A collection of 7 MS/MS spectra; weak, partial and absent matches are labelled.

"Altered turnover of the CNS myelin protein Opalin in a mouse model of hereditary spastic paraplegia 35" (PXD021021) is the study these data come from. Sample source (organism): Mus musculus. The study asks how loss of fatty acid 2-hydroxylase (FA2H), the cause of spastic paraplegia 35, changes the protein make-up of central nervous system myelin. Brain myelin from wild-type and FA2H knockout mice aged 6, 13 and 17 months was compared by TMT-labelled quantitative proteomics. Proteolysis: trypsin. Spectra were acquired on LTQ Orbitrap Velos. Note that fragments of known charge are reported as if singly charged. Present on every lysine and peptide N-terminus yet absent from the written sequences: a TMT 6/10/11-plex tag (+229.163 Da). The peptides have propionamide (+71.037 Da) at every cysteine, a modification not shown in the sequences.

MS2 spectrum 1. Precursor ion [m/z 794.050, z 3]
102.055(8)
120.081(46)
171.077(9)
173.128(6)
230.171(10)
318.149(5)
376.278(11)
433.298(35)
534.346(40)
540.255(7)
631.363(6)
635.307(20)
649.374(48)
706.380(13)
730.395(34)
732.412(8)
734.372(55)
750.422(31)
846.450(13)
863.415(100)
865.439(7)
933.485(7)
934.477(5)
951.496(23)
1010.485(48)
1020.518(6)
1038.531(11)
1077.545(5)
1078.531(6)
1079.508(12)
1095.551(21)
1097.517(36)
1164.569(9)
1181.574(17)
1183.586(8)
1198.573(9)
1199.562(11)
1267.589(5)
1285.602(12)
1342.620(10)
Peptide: SCSGVEFSTSGSSNTDTGK
How sure: firm, 99%
Alternative assignments: nothing close
Molecular formula: C91[13C]8H160N24[15N]2O39S; Protein: Non-selective voltage-gated ion channel VDAC2 (Vdac2, Q60930); Taxon: Mus musculus; Precursor neutral mass: 2379.128 Da
What each peak is: E immonium at 102.055 | F immonium at 120.081 | cleaved tag at 230.171 | y1 at 376.278 | y2 at 433.298 | y3 at 534.346 | y4-H2O at 631.363 | b4 at 635.307 | y4 at 649.374 | a5 at 706.380 | y5-H2O at 732.412 | b5 at 734.372 | y5 at 750.422 | y6-H2O at 846.450 | b6 at 863.415 | y7-H2O at 933.485 | y7-NH3 at 934.477 | y7 at 951.496 | b7 at 1010.485 | y8-H2O at 1020.518 | y8 at 1038.531 | y9-H2O at 1077.545 | y9-NH3 at 1078.531 | b8-H2O at 1079.508 | y9 at 1095.551 | b8 at 1097.517 | y10-H2O at 1164.569 | b9 at 1198.573 | b10-H2O at 1267.589 | b10 at 1285.602 | b11 at 1342.620

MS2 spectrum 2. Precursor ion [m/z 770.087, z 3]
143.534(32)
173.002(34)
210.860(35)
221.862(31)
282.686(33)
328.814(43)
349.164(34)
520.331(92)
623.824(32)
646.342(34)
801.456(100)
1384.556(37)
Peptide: DLELTPTSGTLCGSLSGK
How sure: tentative, 60%
Alternative assignments: nothing close
Precursor neutral mass: 2307.239 Da
What each peak is: y3 at 520.331 | y11-H2O^2 at 646.342 | b5 at 801.456

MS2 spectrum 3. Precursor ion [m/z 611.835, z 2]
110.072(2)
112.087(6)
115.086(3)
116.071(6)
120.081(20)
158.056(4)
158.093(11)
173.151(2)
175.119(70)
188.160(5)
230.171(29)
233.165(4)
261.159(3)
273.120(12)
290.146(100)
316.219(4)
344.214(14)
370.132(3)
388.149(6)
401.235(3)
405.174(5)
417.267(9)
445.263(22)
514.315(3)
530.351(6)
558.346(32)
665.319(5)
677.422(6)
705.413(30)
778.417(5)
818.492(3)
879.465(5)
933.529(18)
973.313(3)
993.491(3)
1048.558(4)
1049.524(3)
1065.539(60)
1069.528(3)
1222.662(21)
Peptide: NTLFIDDR
How sure: firm, 99%
Alternative assignments: nothing close
Molecular formula: C51[13C]4H88N13[15N]O17; Protein: Acid ceramidase (Asah1, Q9WV54); Taxon: Mus musculus; Precursor neutral mass: 1221.655 Da
What each peak is: R-NH3 immonium at 112.087 | F immonium at 120.081 | y1-NH3 at 158.093 | y1 at 175.119 | cleaved tag at 230.171 | internal LF-CO at 233.165 | internal LF at 261.159 | y2-NH3 at 273.120 | y2 at 290.146 | a1 at 316.219 | b1 at 344.214 | y3-NH3 at 388.149 | y3 at 405.174 | a2 at 417.267 | b2 at 445.263 | a3 at 530.351 | b3 at 558.346 | y5 at 665.319 | a4 at 677.422 | b4 at 705.413 | y6 at 778.417 | b5 at 818.492 | y7 at 879.465 | b6 at 933.529 | b7 at 1048.558 | parent at 1222.662

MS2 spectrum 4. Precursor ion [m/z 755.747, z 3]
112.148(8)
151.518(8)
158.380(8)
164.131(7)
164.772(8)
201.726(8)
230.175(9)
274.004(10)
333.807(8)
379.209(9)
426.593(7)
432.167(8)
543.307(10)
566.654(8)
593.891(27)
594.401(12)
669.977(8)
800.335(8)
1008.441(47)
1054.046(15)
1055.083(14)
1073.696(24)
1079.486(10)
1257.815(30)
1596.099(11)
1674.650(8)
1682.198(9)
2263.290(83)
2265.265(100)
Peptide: KMILEIAPTSDNDFGR
How sure: good, 90%
Alternative assignments: nothing close
Molecular formula: C94[13C]8H167N23[15N]2O30S; Protein: Neural cell adhesion molecule 2 (Ncam2, O35136); Taxon: Mus musculus; Precursor neutral mass: 2264.219 Da
What each peak is: y3 at 379.209 | b6^2 at 593.891 | y9 at 1008.441 | b5 at 1073.696 | y10 at 1079.486 | b7 at 1257.815 | parent at 2265.265

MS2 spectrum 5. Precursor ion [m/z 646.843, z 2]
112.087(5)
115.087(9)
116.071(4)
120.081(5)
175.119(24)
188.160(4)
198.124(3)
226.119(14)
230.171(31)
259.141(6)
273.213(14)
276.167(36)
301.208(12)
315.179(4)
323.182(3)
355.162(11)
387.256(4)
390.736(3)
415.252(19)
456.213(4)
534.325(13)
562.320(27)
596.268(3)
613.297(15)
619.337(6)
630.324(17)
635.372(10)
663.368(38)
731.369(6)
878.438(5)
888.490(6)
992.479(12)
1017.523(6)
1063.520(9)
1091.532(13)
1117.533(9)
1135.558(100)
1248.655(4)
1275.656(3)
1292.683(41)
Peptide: ANFTPQETR
How sure: firm, 99%
Alternative assignments: nothing close
Molecular formula: C53[13C]4H90N15[15N]O18; Protein: Breast carcinoma-amplified sequence 1 homolog (Bcas1, Q80YN3); Taxon: Mus musculus; Precursor neutral mass: 1291.671 Da
What each peak is: R-NH3 immonium at 112.087 | F immonium at 120.081 | y1 at 175.119 | internal PQ-CO at 198.124 | internal PQ at 226.119 | cleaved tag at 230.171 | y2-NH3 at 259.141 | a1 at 273.213 | y2 at 276.167 | b1 at 301.208 | internal PQE at 355.162 | a2 at 387.256 | b2 at 415.252 | internal TPQE at 456.213 | a3 at 534.325 | b3 at 562.320 | y5-NH3 at 613.297 | y5 at 630.324 | a4 at 635.372 | b4 at 663.368 | y6 at 731.369 | y7 at 878.438 | y8 at 992.479 | b7 at 1017.523 | parent at 1292.683

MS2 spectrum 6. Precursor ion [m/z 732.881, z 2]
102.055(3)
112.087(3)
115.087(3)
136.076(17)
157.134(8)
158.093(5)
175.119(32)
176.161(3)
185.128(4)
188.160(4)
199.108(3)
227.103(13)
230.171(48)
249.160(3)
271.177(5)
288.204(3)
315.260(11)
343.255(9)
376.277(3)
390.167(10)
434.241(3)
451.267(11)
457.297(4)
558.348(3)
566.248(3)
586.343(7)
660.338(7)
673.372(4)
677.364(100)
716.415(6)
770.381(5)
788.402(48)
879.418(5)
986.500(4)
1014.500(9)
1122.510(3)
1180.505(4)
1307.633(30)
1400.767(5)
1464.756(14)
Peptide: INESDPEYLR
How sure: firm, 99%
Alternative assignments: nothing close
Molecular formula: C61[13C]4H102N15[15N]O22; Protein: Gamma-adducin (Add3, Q9QYB5); Taxon: Mus musculus; Precursor neutral mass: 1463.747 Da
What each peak is: E immonium at 102.055 | R-NH3 immonium at 112.087 | Y immonium at 136.076 | y1-NH3 at 158.093 | y1 at 175.119 | internal PE-CO at 199.108 | internal PE at 227.103 | cleaved tag at 230.171 | y2-NH3 at 271.177 | y2 at 288.204 | a1 at 315.260 | b1 at 343.255 | internal PEY at 390.167 | y3-NH3 at 434.241 | y3 at 451.267 | b2 at 457.297 | a3 at 558.348 | b3 at 586.343 | y5-NH3 at 660.338 | b4 at 673.372 | y5 at 677.364 | b5 at 788.402 | y7 at 879.418 | a7 at 986.500 | b7 at 1014.500 | y9 at 1122.510 | parent at 1464.756

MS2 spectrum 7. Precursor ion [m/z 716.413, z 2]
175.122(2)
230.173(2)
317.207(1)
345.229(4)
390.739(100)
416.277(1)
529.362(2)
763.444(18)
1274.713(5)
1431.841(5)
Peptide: SVLWVSADGLR
How sure: good, 90%
Alternative assignments: nothing close
Molecular formula: C62[13C]4H107N16[15N]O18; Protein: Numb-like protein (Numbl, O08919); Taxon: Mus musculus; Precursor neutral mass: 1430.811 Da
What each peak is: y1 at 175.122 | cleaved tag at 230.173 | b1 at 317.207 | y3 at 345.229 | b2 at 416.277 | b3 at 529.362 | parent at 1431.841